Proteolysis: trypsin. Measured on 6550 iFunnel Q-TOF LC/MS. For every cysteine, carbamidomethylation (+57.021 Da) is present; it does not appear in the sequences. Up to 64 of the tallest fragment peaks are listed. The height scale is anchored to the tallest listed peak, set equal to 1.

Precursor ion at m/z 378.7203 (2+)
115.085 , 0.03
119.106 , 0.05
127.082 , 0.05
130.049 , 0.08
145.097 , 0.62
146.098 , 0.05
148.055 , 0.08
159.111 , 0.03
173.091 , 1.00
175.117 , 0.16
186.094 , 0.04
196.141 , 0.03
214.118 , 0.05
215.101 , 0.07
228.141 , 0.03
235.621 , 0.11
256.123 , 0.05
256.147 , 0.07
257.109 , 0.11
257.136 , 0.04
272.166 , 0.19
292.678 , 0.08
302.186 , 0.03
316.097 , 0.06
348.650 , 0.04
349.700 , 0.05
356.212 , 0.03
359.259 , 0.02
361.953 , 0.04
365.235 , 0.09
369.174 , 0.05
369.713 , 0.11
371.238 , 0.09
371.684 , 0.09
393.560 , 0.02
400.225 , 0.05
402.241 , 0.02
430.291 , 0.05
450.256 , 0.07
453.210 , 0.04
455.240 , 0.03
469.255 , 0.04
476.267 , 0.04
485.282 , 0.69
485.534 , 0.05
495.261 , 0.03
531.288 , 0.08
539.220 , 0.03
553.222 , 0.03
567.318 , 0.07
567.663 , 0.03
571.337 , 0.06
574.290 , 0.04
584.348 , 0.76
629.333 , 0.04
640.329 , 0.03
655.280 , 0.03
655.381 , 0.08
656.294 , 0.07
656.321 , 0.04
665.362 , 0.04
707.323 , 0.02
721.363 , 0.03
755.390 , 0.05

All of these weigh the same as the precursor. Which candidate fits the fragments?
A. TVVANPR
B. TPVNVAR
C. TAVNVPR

Pick C, TAVNVPR. A count of matched b and y ions gives 2 for A, 2 for B and 7 for C.

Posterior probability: 98%
Ion assignments: 173.091 (b2); 584.348 (y5); 485.282 (y4); 145.097 (a2); 272.166 (y2); 175.117 (y1); 369.713 (parent-18^2); 371.238 (y3); 292.678 (y5^2); 655.381 (y6); 567.318 (y5-17); 369.174 (b4-17); 146.098 (a2 13C); 214.118 (internal VN)